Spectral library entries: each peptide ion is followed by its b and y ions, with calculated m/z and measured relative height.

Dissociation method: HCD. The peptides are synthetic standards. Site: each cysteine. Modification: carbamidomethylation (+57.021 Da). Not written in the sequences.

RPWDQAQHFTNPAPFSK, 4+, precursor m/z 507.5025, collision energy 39
147.11[0.98] (y1);
234.14[0.61] (y2);
254.16[0.19] (b2);
381.21[0.30] (y3);
478.27[1.00] (y4);
510.24[0.51] (b8(2+));
549.30[0.17] (y5);
555.27[0.23] (b4);
583.78[0.21] (b9(2+));
634.30[0.31] (b10(2+));
683.33[0.19] (b5);
691.32[0.58] (b11(2+));
754.36[0.16] (b6);
882.42[0.41] (b7);
1019.48[0.12] (b8)

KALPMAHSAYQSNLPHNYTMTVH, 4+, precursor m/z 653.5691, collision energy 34
156.08[1.00] (y1);
200.14[0.05] (b2);
255.15[0.11] (y2);
313.22[0.09] (b3);
356.19[0.06] (y3);
375.21[0.06] (b7(2+));
410.28[0.01] (b4);
418.73[0.06] (b8(2+));
454.24[0.04] (b9(2+));
487.23[0.03] (y4);
501.73[0.06] (y8(2+));
535.78[0.03] (b10(2+));
541.32[0.02] (b5);
550.25[0.13] (y9(2+));
588.28[0.04] (y5);
599.81[0.03] (b11(2+));
612.35[0.13] (b6);
620.98[0.01] (b17(3+));
643.32[0.03] (b12(2+));
667.31[0.03] (y17(3+));
675.33[0.01] (b18(3+));
690.99[0.01] (y18(3+));
700.34[0.04] (b13(2+));
707.33[0.03] (y12(2+));
749.41[0.02] (b7);
751.34[0.03] (y6);
756.89[0.03] (b14(2+));
767.02[0.07] (y20(3+));
771.36[0.02] (y13(2+));
804.71[0.02] (y21(3+));
852.89[0.03] (y14(2+));
865.39[0.09] (y7);
888.41[0.02] (y15(2+));
931.93[0.03] (y16(2+));
1000.46[0.02] (y17(2+));
1002.45[0.05] (y8);
1099.50[0.13] (y9);
1101.50[0.02] (y19(2+))

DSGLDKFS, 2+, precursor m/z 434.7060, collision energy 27
106.05[0.29] (y1);
203.07[0.53] (b2);
253.12[0.09] (y2);
260.09[0.13] (b3);
305.17[0.06] (y5(2+));
333.68[0.02] (y6(2+));
373.17[0.13] (b4);
377.19[0.14] (y7(2+));
381.21[0.14] (y3);
382.18[0.09] (b7(2+));
488.20[0.07] (b5);
496.24[0.65] (y4);
609.32[0.23] (y5);
616.29[0.07] (b6);
666.35[1.00] (y6);
753.38[0.04] (y7);
763.36[0.23] (b7)

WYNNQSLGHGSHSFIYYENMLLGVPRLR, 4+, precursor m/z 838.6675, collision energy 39
175.12[1.00] (y1);
271.18[0.16] (y4(2+));
350.15[0.16] (b2);
464.19[0.14] (b3);
527.83[0.10] (y9(2+));
541.36[0.35] (y4);
584.85[0.19] (y10(2+));
649.37[0.16] (y11(2+));
697.45[0.32] (y6);
810.53[0.24] (y7);
812.44[0.48] (y13(2+));
882.79[0.13] (y23(3+));
923.61[0.15] (y8);
942.51[0.20] (y15(2+));
986.03[0.29] (y16(2+));
1098.08[0.14] (y18(2+));
1126.59[0.56] (y19(2+));
1195.12[0.17] (y20(2+));
1223.63[0.33] (y21(2+))

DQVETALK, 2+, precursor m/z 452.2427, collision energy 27
147.11[0.13] (y1);
244.09[0.65] (b2);
260.20[0.09] (y2);
330.70[0.01] (y6(2+));
331.23[0.08] (y3);
343.16[0.05] (b3);
394.73[0.01] (y7(2+));
432.28[0.17] (y4);
472.20[0.01] (b4);
561.32[0.51] (y5);
644.29[0.01] (b6);
660.39[1.00] (y6)

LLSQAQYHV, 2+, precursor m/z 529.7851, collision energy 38
118.09[1.00] (y1);
227.18[0.95] (b2);
255.15[0.28] (y2);
418.21[0.12] (y3);
546.27[0.04] (y4);
617.30[0.12] (y5);
832.39[0.14] (y7);
945.48[0.03] (y8)

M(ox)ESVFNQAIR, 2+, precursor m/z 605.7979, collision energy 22
175.12[0.25] (y1);
277.09[0.75] (b2);
288.20[0.13] (y2);
301.17[0.01] (y5(2+));
359.24[0.18] (y3);
364.12[0.24] (b3);
374.71[0.03] (y6(2+));
424.24[0.01] (y7(2+));
463.19[0.18] (b4);
467.76[0.02] (y8(2+));
487.30[0.12] (y4);
532.28[0.01] (y9(2+));
601.34[0.44] (y5);
610.25[0.09] (b5);
724.30[0.04] (b6);
748.41[1.00] (y6);
847.48[0.36] (y7);
852.36[0.04] (b7);
923.39[0.04] (b8);
934.51[0.81] (y8);
1036.48[0.06] (b9);
1063.55[0.07] (y9)

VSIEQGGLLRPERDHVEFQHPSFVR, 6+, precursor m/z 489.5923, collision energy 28
175.12[0.06] (y1);
187.11[0.36] (b2);
274.19[0.01] (y2);
300.19[0.03] (b3);
303.17[1.00] (y5(2+));
371.70[0.09] (y6(2+));
415.88[0.01] (y10(3+));
421.26[0.10] (y3);
429.23[0.09] (b4);
508.29[0.21] (y4);
509.27[0.10] (y8(2+));
551.95[0.02] (y13(3+));
557.29[0.02] (b5);
563.30[0.01] (b15(3+));
573.79[0.05] (y9(2+));
605.34[0.73] (y5);
614.31[0.01] (b6);
623.32[0.26] (y10(2+));
671.34[0.04] (b7);
691.85[0.03] (y11(2+));
742.40[0.05] (y6);
792.75[0.06] (y20(3+))